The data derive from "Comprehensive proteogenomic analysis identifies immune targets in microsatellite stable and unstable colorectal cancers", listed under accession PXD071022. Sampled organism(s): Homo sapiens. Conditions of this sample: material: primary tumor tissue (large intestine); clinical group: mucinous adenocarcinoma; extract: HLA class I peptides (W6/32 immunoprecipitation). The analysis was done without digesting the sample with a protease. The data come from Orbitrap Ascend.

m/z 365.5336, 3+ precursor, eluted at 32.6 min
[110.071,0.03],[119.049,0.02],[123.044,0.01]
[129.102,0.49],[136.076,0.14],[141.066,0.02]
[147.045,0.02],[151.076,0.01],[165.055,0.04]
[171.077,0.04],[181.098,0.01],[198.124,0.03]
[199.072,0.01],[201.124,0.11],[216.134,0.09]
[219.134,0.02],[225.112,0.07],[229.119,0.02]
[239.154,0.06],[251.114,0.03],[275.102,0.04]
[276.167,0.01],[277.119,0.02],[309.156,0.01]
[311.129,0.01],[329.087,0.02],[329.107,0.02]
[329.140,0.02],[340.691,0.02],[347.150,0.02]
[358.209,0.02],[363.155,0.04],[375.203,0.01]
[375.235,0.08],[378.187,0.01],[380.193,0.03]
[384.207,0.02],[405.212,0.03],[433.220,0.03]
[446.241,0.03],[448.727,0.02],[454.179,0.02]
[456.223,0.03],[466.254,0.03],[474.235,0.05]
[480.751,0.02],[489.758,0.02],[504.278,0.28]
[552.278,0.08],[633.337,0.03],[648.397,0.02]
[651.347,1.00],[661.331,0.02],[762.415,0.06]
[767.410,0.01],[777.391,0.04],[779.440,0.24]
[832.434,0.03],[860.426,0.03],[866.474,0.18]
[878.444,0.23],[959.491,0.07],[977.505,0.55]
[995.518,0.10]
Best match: VESKFERTV
Estimated confidence: 0.99
Molecular formula: C48H79N13O16 | Mass error: +2.0 ppm | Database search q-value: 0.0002 | From protein: Lipid scramblase CLPTM1L (CLPTM1L, Q96KA5) | Organism: Homo sapiens | Neutral mass: 1093.579 Da
Assignments:
ion	m/z
y_2	219.134
y_3	375.235
y_4	504.278
y_5	651.347
y_6	779.440
y_7	866.474
y_8	995.518
b_2	229.119
b_8	977.505
y_3-NH3	358.209
y_5-H2O	633.337
y_6-NH3	762.415
b_8-H2O	959.491
a_2	201.124
int. SK-H2O	198.124
int. SK	216.134
int. FE	277.119
int. KFE	405.212
int. FER	433.220